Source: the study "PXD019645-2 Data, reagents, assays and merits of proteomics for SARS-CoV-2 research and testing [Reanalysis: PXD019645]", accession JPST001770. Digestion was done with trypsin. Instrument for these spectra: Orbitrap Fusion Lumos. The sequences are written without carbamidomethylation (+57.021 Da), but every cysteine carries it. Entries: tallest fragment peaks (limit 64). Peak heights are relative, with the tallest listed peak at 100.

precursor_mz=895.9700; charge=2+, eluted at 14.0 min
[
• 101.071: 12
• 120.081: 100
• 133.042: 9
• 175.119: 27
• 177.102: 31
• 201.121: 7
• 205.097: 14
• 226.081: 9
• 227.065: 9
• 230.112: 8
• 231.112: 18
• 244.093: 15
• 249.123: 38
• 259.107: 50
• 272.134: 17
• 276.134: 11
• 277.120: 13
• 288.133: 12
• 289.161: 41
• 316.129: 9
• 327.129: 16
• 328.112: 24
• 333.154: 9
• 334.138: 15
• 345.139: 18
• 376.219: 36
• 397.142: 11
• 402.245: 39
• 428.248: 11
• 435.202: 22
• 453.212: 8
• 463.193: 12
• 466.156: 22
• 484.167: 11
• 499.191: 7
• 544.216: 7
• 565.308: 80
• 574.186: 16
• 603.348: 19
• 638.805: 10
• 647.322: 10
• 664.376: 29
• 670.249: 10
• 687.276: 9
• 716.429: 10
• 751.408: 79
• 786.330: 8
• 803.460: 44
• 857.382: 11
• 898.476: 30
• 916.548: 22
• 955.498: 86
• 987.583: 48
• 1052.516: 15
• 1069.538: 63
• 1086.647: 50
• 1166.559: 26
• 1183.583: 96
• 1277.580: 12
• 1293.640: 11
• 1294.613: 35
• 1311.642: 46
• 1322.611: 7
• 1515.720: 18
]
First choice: QDTCSIVAISLNITQK
Confidence: 99%
PTMs: only the fixed ones
Formula: C75H131N21O27S
Precursor error: +0.6 ppm
Intensity explained: 24%
Observed mass: 1789.925 Da
Residues whose order the peaks leave open: Q1-D2, C4-I6, N12-I13, T14-K16
Interpreted peaks: y3 +TQK = 376.219; y5 +NI = 603.348; y6 +L = 716.429; y7 +S = 803.460; y8 +I = 916.548; y9 +A = 987.583; y10 +V = 1086.647; b2 +QD = 244.093; b3 +T = 345.139; b2-H2O = 226.081; b2-NH3 = 227.065; b3-H2O = 327.129; b3-NH3 = 328.112; b5-H2O = 574.186; b6-H2O = 687.276; b8-H2O = 857.382; a1 = 101.071; int ISLN = 428.248; immonium C(cam) = 133.042